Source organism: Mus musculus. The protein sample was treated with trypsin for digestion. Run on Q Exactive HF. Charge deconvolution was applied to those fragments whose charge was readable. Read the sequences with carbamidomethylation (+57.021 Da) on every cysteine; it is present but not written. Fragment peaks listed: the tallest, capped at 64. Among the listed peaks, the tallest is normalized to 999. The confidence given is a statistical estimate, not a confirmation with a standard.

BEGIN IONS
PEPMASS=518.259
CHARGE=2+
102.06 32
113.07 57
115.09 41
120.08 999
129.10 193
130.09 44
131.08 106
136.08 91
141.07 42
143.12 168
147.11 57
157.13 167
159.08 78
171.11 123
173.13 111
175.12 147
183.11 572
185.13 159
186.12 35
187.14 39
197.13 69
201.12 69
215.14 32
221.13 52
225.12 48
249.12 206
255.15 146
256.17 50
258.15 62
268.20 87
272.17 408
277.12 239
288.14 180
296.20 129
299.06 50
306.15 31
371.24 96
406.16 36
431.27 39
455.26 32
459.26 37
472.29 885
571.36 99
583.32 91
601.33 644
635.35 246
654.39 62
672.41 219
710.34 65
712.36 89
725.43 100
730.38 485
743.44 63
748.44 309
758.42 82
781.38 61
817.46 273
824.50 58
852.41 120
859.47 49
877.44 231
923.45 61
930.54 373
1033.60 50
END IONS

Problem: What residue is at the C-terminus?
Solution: Arginine [R].

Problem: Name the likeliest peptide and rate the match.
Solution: GTFEETVPR (confident, 99%)

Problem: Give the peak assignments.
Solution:
imm E	102.06
imm F	120.08
a2	131.08
b2-H2O	141.07
b2	159.08
internal TV-CO	173.13
y1	175.12
internal TV-H2O	183.11
internal VP	197.13
internal TV	201.12
internal TF-CO	221.13
internal TF	249.12
y2-NH3	255.15
y2	272.17
internal FE	277.12
b3-H2O	288.14
b3	306.15
y3	371.24
internal FEE	406.16
y4-NH3	455.26
y4	472.29
y5-H2O	583.32
y5	601.33
y6-H2O	712.36
y6	730.38
y7	877.44

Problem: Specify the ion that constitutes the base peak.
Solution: The signal at m/z 120.08 is annotated imm F: the immonium ion of phenylalanine.

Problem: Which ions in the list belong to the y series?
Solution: y1, y2, y3, y4, y5, y6 and y7.